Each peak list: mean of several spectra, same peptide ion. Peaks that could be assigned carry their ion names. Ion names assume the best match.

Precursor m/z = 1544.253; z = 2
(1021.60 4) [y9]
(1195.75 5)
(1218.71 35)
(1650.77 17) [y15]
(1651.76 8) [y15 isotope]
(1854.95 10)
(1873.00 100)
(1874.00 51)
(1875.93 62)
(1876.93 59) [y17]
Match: [iTRAQ8plex]-GAQQVNLPVPEGC[Carbamidomethyl]TDPVAEN[Deamidated]FDPTAR
Est. probability: 30%
Other candidates: [iTRAQ8plex]-GAQ[Deamidated]QVNLPVPEGC[Carbamidomethyl]TDPVAENFDPTAR (confidence 10%); [iTRAQ8plex]-GAQQ[Deamidated]VNLPVPEGC[Carbamidomethyl]TDPVAENFDPTAR (confidence 10%); [iTRAQ8plex]-GAQQVN[Deamidated]LPVPEGC[Carbamidomethyl]TDPVAENFDPTAR (confidence 10%)
Same sequence; the site is what is uncertain.

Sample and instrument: In terms of species, the sample is from Arabidopsis thaliana. Fragmentation mode: CID. The fragment scans are low resolution (about ±0.5 m/z).